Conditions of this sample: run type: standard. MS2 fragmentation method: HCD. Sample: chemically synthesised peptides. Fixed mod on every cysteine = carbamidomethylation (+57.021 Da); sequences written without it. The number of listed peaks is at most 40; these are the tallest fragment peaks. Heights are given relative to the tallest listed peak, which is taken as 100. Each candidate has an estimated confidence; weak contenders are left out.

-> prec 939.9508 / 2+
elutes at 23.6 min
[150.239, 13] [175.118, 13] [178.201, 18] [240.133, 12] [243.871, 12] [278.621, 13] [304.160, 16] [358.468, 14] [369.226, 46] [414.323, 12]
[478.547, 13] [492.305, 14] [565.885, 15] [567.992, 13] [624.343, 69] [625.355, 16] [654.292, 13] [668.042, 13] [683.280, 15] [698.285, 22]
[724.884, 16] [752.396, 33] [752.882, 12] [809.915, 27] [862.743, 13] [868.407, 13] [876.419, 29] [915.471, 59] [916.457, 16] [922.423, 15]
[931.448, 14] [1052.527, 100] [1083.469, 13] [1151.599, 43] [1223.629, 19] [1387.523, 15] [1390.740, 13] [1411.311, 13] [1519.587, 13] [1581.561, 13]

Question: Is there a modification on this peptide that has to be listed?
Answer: None.

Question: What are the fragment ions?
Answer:
ion	m/z
y1	175.118
internal PAA	240.133
y3	369.226
y6	624.343
y7	752.396
y16(2+)	809.915
y8	915.471
parent-NH3(2+)	931.448
y9	1052.527
y10	1151.599
y13	1390.740

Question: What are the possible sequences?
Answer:
- MEGNGPAAVHYQPASPPR, almost certain, 99%

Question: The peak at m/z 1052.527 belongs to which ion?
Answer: m/z 1052.527: y9, the last 9 residues (HYQPASPPR), charge 1+.

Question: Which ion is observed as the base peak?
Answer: m/z 1052.527: y9, the last 9 residues (HYQPASPPR), charge 1+.